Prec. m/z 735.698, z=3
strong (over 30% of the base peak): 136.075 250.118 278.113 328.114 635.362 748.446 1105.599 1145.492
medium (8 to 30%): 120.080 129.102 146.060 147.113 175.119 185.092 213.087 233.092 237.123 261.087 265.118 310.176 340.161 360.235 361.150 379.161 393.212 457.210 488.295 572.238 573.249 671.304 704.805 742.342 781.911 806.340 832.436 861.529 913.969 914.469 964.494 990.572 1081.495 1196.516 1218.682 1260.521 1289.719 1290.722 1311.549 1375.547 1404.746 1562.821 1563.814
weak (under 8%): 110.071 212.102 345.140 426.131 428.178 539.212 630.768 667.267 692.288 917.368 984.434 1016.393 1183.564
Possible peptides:
#1 NYTYTGTDAIDEIIFQK[Carbamidomethyl]R [45%]
#2 NYTYTGTDAIDEILFQK[Carbamidomethyl]R [45%]
I/L variants: identical fragment masses.
Assignments (first sequence): 250.12 a2, 1105.60 y8, 635.36 y4, 748.45 y5, 136.08 immonium Y, 278.11 b2, 861.53 y6, 990.57 y7, 361.15 b3-H2O, 1218.68 y9, 237.12 internal-YT-CO, 832.44 y14(2+), 261.09 b2-NH3, 1290.72 y10+i, 265.12 internal-YT, 1404.75 y11, 781.91 y13(2+), 120.08 immonium F, 488.30 y3, 175.12 y1, 360.24 y2, 914.47 y15(2+)+i, 1289.72 y10, 379.16 b3, 1563.81 y13+i, 913.97 y15(2+), 964.49 y16(2+), 1562.82 y13, 345.14 internal-GTDA

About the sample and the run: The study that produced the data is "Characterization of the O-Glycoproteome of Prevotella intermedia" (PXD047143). Sample source (organism): Prevotella intermedia ATCC 25611 = DSM 20706. Sample details: strain: ATCC 25611. Proteins were proteolysed with trypsin. For these measurements the instrument was Orbitrap Fusion Lumos.